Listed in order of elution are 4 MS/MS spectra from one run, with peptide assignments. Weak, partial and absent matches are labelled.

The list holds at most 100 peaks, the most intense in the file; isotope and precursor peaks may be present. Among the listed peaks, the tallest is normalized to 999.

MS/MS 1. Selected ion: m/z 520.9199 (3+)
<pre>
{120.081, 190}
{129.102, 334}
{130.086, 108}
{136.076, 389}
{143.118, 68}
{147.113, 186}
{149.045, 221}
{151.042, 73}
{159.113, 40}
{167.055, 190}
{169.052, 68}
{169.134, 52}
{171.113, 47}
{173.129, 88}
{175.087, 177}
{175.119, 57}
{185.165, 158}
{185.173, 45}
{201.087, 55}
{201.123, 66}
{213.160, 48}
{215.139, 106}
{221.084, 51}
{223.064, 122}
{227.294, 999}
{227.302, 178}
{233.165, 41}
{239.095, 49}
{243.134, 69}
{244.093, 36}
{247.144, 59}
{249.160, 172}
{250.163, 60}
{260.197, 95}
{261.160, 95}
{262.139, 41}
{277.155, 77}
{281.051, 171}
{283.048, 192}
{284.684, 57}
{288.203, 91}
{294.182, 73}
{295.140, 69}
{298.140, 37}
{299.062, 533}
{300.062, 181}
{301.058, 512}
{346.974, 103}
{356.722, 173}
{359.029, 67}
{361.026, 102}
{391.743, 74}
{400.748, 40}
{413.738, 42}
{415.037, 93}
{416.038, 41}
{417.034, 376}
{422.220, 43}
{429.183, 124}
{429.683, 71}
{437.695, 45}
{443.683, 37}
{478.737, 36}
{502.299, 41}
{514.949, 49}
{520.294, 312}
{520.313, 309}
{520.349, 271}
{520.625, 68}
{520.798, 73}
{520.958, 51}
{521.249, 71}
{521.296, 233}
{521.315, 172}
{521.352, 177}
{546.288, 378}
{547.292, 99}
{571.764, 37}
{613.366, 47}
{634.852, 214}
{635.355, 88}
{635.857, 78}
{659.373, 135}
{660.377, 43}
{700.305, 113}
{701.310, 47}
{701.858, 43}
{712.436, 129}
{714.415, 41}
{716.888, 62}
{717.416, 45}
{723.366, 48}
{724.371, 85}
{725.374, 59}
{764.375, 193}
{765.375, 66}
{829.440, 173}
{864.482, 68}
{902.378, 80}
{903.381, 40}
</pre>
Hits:
#1 VGHDYQW(ox)IGLNDK (uncertain)
Matched peaks: imm(Y) (136.076) | y5 (546.288) | a2 (129.102) | y1 (147.113) | y6 (659.373) | b6 (700.305) | y1-NH3 (130.086) | y5 isotope (547.292) | b7 (902.378) | b6 isotope (701.310) | y7-H2O++ (422.220) | y6 isotope (660.377) | y2 (262.139) | b7 isotope (903.381)

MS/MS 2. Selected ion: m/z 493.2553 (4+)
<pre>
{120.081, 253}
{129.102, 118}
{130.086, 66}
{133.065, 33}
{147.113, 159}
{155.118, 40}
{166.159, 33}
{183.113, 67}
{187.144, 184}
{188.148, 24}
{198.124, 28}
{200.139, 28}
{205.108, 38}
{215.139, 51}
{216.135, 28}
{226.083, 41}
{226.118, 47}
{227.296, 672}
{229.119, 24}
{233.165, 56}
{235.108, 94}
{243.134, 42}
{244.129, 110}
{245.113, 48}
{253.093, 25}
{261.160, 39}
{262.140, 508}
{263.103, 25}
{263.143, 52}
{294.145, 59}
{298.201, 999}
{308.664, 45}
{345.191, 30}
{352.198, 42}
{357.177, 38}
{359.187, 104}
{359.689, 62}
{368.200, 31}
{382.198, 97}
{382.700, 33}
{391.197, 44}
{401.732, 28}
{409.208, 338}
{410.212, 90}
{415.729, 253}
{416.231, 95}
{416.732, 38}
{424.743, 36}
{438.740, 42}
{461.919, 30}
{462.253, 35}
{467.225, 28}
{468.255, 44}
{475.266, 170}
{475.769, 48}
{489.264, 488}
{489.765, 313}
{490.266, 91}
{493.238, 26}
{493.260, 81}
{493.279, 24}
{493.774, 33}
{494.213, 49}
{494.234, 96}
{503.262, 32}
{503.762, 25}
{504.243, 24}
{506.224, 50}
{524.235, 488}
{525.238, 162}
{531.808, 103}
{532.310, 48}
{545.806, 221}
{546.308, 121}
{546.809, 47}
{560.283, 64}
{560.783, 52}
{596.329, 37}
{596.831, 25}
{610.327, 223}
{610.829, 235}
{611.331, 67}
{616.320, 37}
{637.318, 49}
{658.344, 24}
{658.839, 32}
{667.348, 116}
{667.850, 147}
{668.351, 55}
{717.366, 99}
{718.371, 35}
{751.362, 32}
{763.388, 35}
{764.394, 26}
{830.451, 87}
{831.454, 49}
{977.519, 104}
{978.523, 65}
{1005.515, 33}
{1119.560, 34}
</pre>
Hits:
#1 TIHDLHLFIENIDFN(deam)K (secure)
Chemical formula: C91H136N22O27
Mass error: -1.2 ppm
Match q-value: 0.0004
Protein: Apolipoprotein B-100 (APOB, P04114)
Protein's organism: Homo sapiens
Order taken from the database: T1-I2, L5-H6
Matched peaks: y2 (262.140) | y4 (524.235) | b8++ (489.264) | y3 (409.208) | b8++ isotope (489.765) | imm(F) (120.081) | b7++ (415.729) | b10++ isotope (610.829) | b10++ (610.327) | b9++ (545.806) | a2 (187.144) | y4 isotope (525.238) | y1 (147.113) | b11++ isotope (667.850) | b9++ isotope (546.308) | y1-H2O (129.102) | b11++ (667.348) | y2-H2O (244.129) | b8 (977.519) | b6++ (359.187) | b6 (717.366) | b7++ isotope (416.231) | int(DF-CO) (235.108) | b8++ 2nd isotope (490.266) | y3 isotope (410.212) | b7 (830.451) | precursor++++ (493.260) | b10++ 2nd isotope (611.331) | y1-NH3 (130.086) | b8 isotope (978.523) | b6++ isotope (359.689) | int(LF-CO) (233.165) | b11++ 2nd isotope (668.351) | y2 isotope (263.143) | b2 (215.139) | y4-H2O (506.224) | b7 isotope (831.454) | y5 (637.318) | y2-NH3 (245.113) | b9++ 2nd isotope (546.809) | y3-H2O (391.197) | int(IE) (243.134) | b3 (352.198) | int(LF) (261.160) | int(IEN) (357.177) | y3++ (205.108) | b7++ 2nd isotope (416.732) | b6 isotope (718.371) | y6 (751.362) | b11-NH3++ (658.839) | b4 (467.225) | int(DF) (263.103) | int(HD) (253.093) | int(DL) (229.119) | b11-H2O++ (658.344) | int(FIEN) (504.243) | a2 isotope (188.148)

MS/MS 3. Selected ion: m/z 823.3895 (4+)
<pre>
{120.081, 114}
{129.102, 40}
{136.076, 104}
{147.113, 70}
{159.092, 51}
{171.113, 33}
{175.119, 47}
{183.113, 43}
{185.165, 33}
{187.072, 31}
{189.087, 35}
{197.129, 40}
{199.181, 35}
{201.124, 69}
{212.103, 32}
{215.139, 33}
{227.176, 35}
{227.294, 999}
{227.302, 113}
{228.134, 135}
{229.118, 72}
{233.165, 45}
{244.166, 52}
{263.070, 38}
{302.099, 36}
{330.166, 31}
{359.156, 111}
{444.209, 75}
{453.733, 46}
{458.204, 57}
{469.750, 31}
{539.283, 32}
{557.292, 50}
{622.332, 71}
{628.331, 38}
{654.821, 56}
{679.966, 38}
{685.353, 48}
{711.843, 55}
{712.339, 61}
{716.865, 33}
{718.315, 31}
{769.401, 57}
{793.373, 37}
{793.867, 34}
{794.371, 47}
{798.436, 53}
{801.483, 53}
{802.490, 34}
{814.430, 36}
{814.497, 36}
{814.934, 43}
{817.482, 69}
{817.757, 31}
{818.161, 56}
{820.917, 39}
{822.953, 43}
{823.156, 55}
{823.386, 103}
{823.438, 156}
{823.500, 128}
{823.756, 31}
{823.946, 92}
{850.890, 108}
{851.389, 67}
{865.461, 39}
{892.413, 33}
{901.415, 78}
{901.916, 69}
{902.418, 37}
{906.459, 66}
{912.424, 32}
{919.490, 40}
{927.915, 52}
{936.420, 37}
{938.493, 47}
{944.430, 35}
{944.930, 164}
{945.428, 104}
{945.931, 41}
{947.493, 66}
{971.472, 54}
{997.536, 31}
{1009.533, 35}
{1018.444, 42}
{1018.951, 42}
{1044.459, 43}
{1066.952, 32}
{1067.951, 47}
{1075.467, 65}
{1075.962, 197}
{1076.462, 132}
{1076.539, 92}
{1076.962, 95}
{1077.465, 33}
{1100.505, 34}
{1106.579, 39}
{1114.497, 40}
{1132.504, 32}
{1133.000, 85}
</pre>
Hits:
#1 LNTDIAGLASAIDM(ox)STN(deam)YNSDSLHFSNVFR (probable)
#2 LNTDIAGLASAIDM(ox)STNYN(deam)SDSLHFSNVFR (outside chance)
Chemical formula: C141H216N38O51S
Mass error: +2.8 ppm
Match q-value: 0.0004
Protein: Apolipoprotein B-100 (APOB, P04114)
Protein's organism: Homo sapiens
Order taken from the database: L1-N2, T3-D4, A9-A11, S20-D21, S22-L23, S26-F29
Matched peaks for the leading candidate: y18++ (1075.962) | y16++ (944.930) | b2 (228.134) | y18++ isotope (1076.462) | imm(F) (120.081) | y14++ (850.890) | imm(Y) (136.076) | y16++ isotope (945.428) | precursor++++ (823.386) | y18++ 2nd isotope (1076.962) | y19++ isotope (1133.000) | y15++ (901.415) | b4 (444.209) | y5 (622.332) | y15++ isotope (901.916) | y14++ isotope (851.389) | y7 (906.459) | y12++ isotope (712.339) | y6 (769.401) | y11++ (654.821) | y12++ (711.843) | b8 (798.436) | b5 (557.292) | b7 (685.353) | b10-H2O (938.493) | y1 (175.119) | y7++ (453.733) | y17++ (1018.444) | y17++ isotope (1018.951) | y16++ 2nd isotope (945.931) | y9 (1106.579) | b6 (628.331) | y13++ (793.373) | y16-NH3++ (936.420) | y15++ 2nd isotope (902.418) | b11-H2O (1009.533) | y19-CH4SO++ (1100.505) | y18++ 3rd isotope (1077.465) | y15-H2O++ (892.413) | y18-H2O++ (1066.952) | b5-H2O (539.283) | y19++ (1132.504) | int(TDI) (330.166)

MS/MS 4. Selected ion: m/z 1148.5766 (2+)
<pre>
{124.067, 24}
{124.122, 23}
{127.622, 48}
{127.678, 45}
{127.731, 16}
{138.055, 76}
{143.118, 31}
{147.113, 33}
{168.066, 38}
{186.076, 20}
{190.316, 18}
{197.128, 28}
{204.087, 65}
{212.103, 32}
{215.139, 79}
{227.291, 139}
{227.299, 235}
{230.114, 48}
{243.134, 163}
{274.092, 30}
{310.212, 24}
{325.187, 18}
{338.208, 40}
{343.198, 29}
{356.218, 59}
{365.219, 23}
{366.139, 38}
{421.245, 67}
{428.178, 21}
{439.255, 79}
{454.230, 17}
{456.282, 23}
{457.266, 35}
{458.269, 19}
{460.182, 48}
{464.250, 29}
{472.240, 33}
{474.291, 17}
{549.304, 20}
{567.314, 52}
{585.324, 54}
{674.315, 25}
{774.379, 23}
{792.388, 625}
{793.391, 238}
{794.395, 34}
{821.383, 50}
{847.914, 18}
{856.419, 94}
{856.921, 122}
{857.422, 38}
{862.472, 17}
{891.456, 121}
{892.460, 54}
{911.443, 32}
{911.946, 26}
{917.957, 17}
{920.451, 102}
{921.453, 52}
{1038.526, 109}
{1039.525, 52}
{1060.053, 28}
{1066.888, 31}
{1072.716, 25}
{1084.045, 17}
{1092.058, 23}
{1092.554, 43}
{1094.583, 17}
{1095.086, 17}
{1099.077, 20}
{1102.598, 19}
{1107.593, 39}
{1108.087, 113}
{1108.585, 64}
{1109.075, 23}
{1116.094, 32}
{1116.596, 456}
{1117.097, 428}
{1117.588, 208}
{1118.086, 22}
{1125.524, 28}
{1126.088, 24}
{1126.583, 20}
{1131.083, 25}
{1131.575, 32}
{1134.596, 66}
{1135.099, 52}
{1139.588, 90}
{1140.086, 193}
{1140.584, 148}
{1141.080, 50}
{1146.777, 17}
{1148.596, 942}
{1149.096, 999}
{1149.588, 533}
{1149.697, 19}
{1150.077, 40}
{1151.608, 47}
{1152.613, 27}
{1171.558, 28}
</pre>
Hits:
#1 ELLTQPGDW(kyn)TLFVPTNDAFK (probable)
Chemical formula: C106H158N24O33
Mass error: -1.6 ppm
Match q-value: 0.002
Protein: Periostin (POSTN, Q15063)
Protein's organism: Homo sapiens
Order taken from the database: E1-L2, P6-T10, P14-D17, A18-F19
Matched peaks: y7 (792.388) | y7 isotope (793.391) | b2 (243.134) | y15++ isotope (856.921) | y8 (891.456) | y9 (1038.526) | y16++ (920.451) | y15++ (856.419) | a2 (215.139) | b4-H2O (439.255) | b3 (356.218) | y8 isotope (892.460) | b5 (585.324) | y9 isotope (1039.525) | b5-H2O (567.314) | int(TQ) (230.114) | int(PGDW(kyn)) (460.182) | y10 (1151.608) | b3-H2O (338.208) | y15++ 2nd isotope (857.422) | b4 (457.266) | y7 2nd isotope (794.395) | y1 (147.113) | int(TQ-H2O) (212.103) | y16-H2O++ (911.443) | int(LTQ) (343.198) | int(VP) (197.128) | y10 isotope (1152.613) | y16-H2O++ isotope (911.946) | int(PGDW(kyn)TL) (674.315) | int(LLTQ) (456.282) | y7-H2O (774.379) | y3 (365.219) | int(PTND) (428.178) | b4 isotope (458.269) | int(LTQ-H2O) (325.187) | y15-NH3++ (847.914)

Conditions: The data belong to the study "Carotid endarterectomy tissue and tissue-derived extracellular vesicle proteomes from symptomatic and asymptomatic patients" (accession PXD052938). Source organism: Homo sapiens. Protease for the digest: trypsin. Instrument and fragmentation method: Orbitrap Exploris 480, HCD.